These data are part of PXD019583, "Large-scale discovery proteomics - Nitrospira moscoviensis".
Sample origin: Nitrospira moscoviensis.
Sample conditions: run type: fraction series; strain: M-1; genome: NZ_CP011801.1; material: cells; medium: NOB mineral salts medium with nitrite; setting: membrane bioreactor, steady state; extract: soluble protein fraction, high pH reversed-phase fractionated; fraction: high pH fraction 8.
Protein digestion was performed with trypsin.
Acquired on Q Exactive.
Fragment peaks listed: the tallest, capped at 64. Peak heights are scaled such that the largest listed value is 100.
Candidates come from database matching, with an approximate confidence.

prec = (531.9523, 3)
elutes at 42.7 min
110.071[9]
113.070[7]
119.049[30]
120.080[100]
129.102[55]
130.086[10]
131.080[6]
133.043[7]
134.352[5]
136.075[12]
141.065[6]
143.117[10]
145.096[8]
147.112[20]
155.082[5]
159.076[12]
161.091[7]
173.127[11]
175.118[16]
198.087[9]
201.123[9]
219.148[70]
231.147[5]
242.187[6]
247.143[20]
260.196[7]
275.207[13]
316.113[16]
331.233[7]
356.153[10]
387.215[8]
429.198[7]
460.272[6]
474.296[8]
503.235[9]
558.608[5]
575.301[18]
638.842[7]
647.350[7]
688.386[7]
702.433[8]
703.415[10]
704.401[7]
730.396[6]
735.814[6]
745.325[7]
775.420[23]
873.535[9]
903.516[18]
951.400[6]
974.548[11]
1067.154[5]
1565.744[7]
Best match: KFVASGGTASLDEAIK (99%)
Monoisotopic mass: 1592.8410 Da | Precursor error: -3.7 ppm | Bond coverage: 8 of 15 | Protein: Pyruvate:ferredoxin oxidoreductase gamma subunit (porC, A0A0K2G9G6) | Location: 176-191 | Residues the ladder does not order: K1-G7, T8-A9
What each peak is:
- 147.11: y1 +K
- 260.20: y2 +I
- 331.23: y3 +A
- 460.27: y4 +E
- 575.30: y5 +D
- 688.39: y6 +L
- 775.42: y7 +S
- 647.35: b7
- 129.10: y1-H2O
- 130.09: y1-NH3
- 242.19: y2-H2O
- 316.11: int DEA
- 429.20: int LDEA
- 120.08: Imm-F